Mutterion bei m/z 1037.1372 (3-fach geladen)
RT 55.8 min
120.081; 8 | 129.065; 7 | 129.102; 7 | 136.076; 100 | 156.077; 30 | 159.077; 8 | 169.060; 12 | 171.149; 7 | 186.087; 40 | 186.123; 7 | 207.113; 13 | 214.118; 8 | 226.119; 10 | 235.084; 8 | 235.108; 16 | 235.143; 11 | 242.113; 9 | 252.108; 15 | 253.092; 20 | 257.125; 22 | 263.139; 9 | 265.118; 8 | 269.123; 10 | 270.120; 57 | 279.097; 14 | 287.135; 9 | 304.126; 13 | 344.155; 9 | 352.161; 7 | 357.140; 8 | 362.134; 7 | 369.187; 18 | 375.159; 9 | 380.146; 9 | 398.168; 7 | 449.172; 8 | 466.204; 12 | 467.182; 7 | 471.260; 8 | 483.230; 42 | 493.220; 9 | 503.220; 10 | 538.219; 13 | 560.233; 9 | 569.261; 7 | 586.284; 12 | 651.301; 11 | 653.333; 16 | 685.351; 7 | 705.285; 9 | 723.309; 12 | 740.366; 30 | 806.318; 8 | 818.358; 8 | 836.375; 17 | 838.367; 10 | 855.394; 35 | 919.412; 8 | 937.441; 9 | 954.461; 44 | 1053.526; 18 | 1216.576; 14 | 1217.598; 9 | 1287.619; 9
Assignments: 156.077 is y1; 270.120 is y2; 369.187 is y3; 483.230 is y4; 653.333 is y6; 740.366 is y7; 855.394 is y8; 954.461 is y9; 1053.526 is y10; 1216.576 is y11; 1287.619 is y12; 186.087 is b2; 257.125 is b3; 344.155 is b4; 560.233 is b6; 836.375 is b8; 252.108 is y2-H2O; 253.092 is y2-NH3; 352.161 is y3-NH3; 466.204 is y4-NH3; 838.367 is y8-NH3; 937.441 is y9-NH3; 169.060 is b2-NH3; 705.285 is b7-H2O; 818.358 is b8-H2O; 129.065 is int. AG; 159.077 is int. AS; 186.123 is int. NV-CO; 207.113 is int. YA-CO; 214.118 is int. NV; 235.108 is int. YA; 235.143 is int. YV-CO; 263.139 is int. YV; 265.118 is int. TY; 269.123 is int. QAS-H2O; 279.097 is int. DY; 287.135 is int. QAS; 362.134 is int. TDY-H2O; 380.146 is int. TDY; 398.168 is int. YAY; 136.076 is Y immonium
Suggested sequence: GQASTDYIYDTSAGAGTYAYVVDSGINVNH
Confidence: confident
Alternative assignments: none
Molecular formula: C135H197N35O50
Precursor error: -1.6 ppm
Share of listed intensity explained: 78%
Bond coverage: 16 of 29
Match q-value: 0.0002
From protein: Alkaline protease 1 (alp1, P28296)
Precursor neutral mass: 3108.390 Da
Residues the ladder does not order: G1-Q2, T5-D6, Y7-I8, Y9-Y18, G25-I26

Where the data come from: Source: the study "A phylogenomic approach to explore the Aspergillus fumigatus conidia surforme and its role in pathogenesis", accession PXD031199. The sample: material: conidial surface peptides (trypsin shaving); medium: potato dextrose agar. The digesting enzyme was trypsin. Instrument = Q Exactive HF.